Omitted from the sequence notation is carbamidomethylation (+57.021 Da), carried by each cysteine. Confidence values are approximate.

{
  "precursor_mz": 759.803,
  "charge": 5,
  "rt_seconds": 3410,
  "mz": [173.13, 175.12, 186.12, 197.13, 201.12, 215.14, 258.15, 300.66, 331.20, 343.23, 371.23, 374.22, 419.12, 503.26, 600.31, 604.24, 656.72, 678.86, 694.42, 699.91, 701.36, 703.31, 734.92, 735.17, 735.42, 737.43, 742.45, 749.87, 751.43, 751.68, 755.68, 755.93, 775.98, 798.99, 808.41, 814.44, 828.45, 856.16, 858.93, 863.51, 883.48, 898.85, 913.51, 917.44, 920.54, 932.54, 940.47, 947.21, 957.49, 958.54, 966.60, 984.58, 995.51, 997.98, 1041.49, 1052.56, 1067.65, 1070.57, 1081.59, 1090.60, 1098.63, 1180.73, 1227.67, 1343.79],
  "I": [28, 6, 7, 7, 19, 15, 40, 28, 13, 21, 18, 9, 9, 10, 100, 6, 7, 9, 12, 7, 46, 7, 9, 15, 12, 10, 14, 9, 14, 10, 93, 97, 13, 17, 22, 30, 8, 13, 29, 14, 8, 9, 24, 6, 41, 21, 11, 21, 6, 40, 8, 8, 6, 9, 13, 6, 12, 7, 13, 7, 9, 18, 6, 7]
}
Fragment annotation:
y1: 175.12
y3: 374.22
y4: 503.26
y5: 600.31
y5++: 300.66
y6: 701.36
y7: 814.44
y8: 913.51
y10: 1098.63
y11: 1227.67
y12++: 678.86
y14++: 808.41
y15++: 858.93
y16++: 940.47
y17++: 997.98
y18++: 1041.49
b2: 201.12
b3: 258.15
b4: 371.23
b10: 1067.65
b15++: 775.98
b18++: 958.54
b20++: 1090.60
y10-NH3: 1081.59
y13-H2O++: 749.87
a2: 173.13
a4: 343.23
KG internal: 186.12
TL-H2O internal: 197.13
TL internal: 215.14
CEE internal: 419.12
Peptide: SLGLPTKLEKGIVTLYSDYTVCEEGKVLTPEQAR
Probability: 0.98
Modified residues: only the fixed ones
Source protein: Ribosome assembly factor mrt4 (RpLP0-like, Q7K1Q7)

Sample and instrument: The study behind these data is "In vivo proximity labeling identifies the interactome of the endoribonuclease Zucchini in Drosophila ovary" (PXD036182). Sample: Drosophila melanogaster. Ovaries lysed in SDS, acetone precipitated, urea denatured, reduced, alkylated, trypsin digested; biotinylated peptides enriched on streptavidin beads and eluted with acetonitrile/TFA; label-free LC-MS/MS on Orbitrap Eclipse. Recorded for this sample: material: ovary; genotype: transgenic Zucchini-TurboID; treatment: bait: Zucchini-TurboID; extract: streptavidin-enriched biotinylated peptides. The protein sample was treated with trypsin for digestion. Tandem mass spectra were obtained on Orbitrap Eclipse by means of HCD fragmentation.